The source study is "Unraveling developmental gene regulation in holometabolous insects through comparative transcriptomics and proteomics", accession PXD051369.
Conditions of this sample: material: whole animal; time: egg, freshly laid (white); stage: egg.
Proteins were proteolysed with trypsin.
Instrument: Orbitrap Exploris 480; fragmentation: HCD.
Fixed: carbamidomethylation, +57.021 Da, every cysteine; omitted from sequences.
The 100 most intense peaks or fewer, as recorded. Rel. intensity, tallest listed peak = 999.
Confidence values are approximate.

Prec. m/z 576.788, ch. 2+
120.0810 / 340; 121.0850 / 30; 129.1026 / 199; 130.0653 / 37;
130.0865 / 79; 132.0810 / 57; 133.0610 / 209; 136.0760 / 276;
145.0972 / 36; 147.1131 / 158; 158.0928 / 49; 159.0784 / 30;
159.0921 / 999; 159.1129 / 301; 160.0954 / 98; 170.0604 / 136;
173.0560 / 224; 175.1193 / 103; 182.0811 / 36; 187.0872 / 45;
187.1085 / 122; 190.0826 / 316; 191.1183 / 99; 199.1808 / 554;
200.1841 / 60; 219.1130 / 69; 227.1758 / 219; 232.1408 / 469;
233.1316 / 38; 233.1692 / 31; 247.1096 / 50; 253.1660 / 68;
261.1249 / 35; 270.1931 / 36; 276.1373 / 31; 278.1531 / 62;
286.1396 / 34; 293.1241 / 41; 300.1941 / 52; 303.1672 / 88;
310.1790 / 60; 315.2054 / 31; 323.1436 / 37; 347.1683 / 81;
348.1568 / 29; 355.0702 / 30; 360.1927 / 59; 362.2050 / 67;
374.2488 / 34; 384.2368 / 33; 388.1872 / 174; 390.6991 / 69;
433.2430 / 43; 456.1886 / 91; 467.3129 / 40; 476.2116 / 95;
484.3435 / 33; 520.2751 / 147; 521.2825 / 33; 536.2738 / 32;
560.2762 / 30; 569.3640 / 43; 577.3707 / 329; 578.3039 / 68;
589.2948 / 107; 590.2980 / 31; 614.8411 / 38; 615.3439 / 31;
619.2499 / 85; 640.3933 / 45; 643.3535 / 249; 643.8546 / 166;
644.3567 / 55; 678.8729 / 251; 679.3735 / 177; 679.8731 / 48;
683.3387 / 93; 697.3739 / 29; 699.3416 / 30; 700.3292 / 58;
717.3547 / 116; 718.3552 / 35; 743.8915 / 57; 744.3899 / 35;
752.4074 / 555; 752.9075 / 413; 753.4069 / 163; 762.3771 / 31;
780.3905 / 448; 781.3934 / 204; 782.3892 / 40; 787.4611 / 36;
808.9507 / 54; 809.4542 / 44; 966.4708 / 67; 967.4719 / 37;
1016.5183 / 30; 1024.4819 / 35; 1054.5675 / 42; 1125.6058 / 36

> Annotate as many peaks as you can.
147.1131 is y1, 362.2050 is y3, 433.2430 is y4, 520.2751 is y5, 683.3387 is y6, 780.3905 is y7, 390.6991 is y7++, 966.4708 is y8, 187.1085 is b2, 129.1026 is y1-H2O, 130.0865 is y1-NH3, 762.3771 is y7-H2O, 159.1129 is a2, 348.1568 is internal PYS, 136.0760 is imm Y, 159.0921 is imm W, 160.0954 is imm W iso1, 521.2825 is y5 iso1, 781.3934 is y7 iso1, 967.4719 is y8 iso1

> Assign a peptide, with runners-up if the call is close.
{"SVWPYSASQK": "99%"}